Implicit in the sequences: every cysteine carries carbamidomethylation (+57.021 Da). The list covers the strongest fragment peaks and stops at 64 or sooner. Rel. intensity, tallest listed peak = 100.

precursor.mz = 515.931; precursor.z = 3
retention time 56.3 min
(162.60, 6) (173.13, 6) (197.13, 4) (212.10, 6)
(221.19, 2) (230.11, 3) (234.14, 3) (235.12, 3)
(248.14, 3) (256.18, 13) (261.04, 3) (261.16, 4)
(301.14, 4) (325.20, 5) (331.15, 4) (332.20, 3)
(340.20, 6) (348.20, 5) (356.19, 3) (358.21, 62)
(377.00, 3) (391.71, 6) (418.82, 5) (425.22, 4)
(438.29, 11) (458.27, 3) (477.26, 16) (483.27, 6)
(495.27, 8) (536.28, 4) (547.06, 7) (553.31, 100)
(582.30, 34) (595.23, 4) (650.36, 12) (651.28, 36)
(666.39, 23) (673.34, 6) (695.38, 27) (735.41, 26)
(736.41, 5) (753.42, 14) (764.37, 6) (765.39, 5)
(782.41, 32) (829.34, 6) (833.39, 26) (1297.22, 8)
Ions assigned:
y2+ +NK 261.16
y3+ +P 358.21
y6+ +KT[+79.9663]P 764.37
b7+ 782.41
b7++ 391.71
y3-H2O+ 340.20
y6-H3PO4+ 666.39
b7-NH3+ 765.39
precursor-H3PO4+++ 483.27
Best match: QNSKPVQKT[+79.9663]PPNK (probable, 90%)
Mods: phosphorylation on T9
Formula: C63H109N20O23P
Backbone bonds with an ion: 3 of 12
Measured neutral mass: 1544.771 Da
Residues the ladder does not order: Q1-Q7, K8-P10, N12-K13

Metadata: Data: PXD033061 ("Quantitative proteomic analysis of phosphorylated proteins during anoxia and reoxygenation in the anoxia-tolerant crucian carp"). The material is from Carassius carassius. Sample details: material: brain; extract: phosphopeptides (TiO2 enrichment). Proteolysis: trypsin. Acquisition instrument: Q Exactive.